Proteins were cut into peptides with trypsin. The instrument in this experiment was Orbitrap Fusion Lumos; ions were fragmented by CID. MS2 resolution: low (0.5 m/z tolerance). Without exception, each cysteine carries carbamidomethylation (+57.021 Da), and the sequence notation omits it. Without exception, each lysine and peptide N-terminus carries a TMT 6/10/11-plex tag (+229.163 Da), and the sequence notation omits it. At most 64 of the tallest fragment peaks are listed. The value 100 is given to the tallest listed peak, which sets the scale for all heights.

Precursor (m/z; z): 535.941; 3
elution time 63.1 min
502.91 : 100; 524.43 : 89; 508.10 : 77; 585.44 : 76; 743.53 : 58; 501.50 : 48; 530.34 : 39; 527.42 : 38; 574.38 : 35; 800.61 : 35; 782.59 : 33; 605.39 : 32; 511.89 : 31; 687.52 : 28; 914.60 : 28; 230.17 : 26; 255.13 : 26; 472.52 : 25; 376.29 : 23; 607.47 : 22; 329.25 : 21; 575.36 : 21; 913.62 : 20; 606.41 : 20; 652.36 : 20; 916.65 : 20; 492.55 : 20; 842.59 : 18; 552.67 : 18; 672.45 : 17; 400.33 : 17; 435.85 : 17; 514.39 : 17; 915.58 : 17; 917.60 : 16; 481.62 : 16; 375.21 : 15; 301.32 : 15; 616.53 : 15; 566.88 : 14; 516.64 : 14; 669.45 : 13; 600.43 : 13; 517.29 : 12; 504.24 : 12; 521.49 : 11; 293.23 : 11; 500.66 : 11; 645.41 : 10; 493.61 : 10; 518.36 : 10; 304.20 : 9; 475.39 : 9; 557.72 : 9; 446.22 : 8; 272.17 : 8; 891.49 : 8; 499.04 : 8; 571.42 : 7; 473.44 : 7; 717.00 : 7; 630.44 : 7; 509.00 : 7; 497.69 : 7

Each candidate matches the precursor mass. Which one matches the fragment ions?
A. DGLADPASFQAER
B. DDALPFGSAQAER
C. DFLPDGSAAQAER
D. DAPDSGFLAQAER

C, that is, DFLPDGSAAQAER.

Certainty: firm
Fragment annotation:
mz,ion
508.10,b8-H2O++
501.50,y10++
530.34,precursor-H2O+++
574.38,y5
605.39,b3
607.47,b10-H2O++
481.62,b7++
375.21,y3
616.53,b10++
645.41,y6
304.20,y2
557.72,y11++